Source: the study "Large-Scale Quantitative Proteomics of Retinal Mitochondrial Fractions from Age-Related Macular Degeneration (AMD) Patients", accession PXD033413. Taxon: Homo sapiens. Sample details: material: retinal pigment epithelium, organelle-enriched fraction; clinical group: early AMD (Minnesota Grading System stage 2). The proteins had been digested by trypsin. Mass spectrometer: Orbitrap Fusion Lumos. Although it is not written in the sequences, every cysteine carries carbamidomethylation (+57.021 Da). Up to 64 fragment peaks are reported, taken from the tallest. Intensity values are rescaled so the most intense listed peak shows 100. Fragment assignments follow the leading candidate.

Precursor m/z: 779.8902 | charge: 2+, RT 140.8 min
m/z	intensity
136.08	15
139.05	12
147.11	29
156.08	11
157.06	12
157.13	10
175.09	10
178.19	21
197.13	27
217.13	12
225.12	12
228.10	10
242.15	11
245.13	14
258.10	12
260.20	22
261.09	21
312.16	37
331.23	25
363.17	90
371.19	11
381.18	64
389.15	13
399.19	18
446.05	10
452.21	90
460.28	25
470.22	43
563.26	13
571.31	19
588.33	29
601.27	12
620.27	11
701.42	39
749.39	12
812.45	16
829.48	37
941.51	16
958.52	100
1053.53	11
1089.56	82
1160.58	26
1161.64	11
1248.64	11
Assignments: y(1) +K (147.11) | y(2) +L (260.20) | y(3) +A (331.23) | y(4) +E (460.28) | y(5) +Q (588.33) | y(6) +L (701.42) | y(7) +Q (829.48) | y(8) +E (958.52) | y(9) +M (1089.56) | b(2) +[Gln->pyro-Glu]-QI (225.12) | b(3) +S (312.16) | b(4) +S (399.19) | b(5) +A (470.22) | y(5)-NH3 (571.31) | y(7)-NH3 (812.45) | b(4)-H2O (381.18) | b(5)-H2O (452.21) | a(2) (197.13) | a(4) (371.19) | internal-QL (242.15) | internal-ME (261.09) | internal-MEQ (389.15)
Suggested sequence: [Gln->pyro-Glu]-QISSAMEQLQEALK, probability 99%
Modified residues: cyclisation to pyroglutamate on the N-terminus
Formula: C66H111N17O24S
Monoisotopic mass: 1557.7709 Da
Intensity explained: 68%
Bond coverage: 12 of 13
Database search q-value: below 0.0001
Protein match: Tetratricopeptide repeat protein 7A (TTC7A, Q9ULT0)
Measured neutral mass: 1557.766 Da
Residues the ladder does not order: Q1-I2